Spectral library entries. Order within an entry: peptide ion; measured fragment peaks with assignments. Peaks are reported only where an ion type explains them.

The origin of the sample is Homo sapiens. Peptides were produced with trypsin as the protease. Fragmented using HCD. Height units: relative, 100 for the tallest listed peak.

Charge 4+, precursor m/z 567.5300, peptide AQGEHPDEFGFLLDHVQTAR
110.073	54	H immonium
120.083	100	F immonium
175.121	26	y1
183.079	32	b2-NH3
200.106	28	b2
213.090	12	internal PD
239.116	15	b3-H2O
306.123	25	internal GEH-H2O
324.135	41	internal GEH
342.135	15	internal PDE
347.206	12	y3
356.204	35	y6 2+
413.717	21	y7 2+
470.262	38	y8 2+
475.268	44	y4
479.268	55	internal LLDH
526.803	38	y9 2+
574.339	41	y5
582.299	18	y15 3+
600.341	12	y10 2+
627.988	20	y16 3+
628.850	38	y11 2+
690.011	67	y18 3+
702.392	15	y12 2+
711.400	50	y6
766.905	15	y13 2+
824.424	12	y14 2+
826.428	58	y7
872.946	71	y15 2+
939.509	42	y8
1052.606	17	y9
Posterior probability: 0.99

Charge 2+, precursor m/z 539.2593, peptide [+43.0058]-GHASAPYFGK
147.113	27	y1
186.123	13	y2-H2O
204.134	58	y2
209.103	10	internal HA
210.099	28	a2
233.127	9	internal PY-CO
238.093	100	b2
261.122	10	internal PY
281.135	10	a3
309.130	44	b3
351.203	45	y3
378.151	12	b4-H2O
396.162	21	b4
449.189	42	b5-H2O
467.199	37	b5
489.244	38	y9 2+
530.254	13	precursor-H2O 2+
611.317	59	y5
682.357	17	y6
769.386	60	y7
840.426	82	y8
Posterior probability: 0.99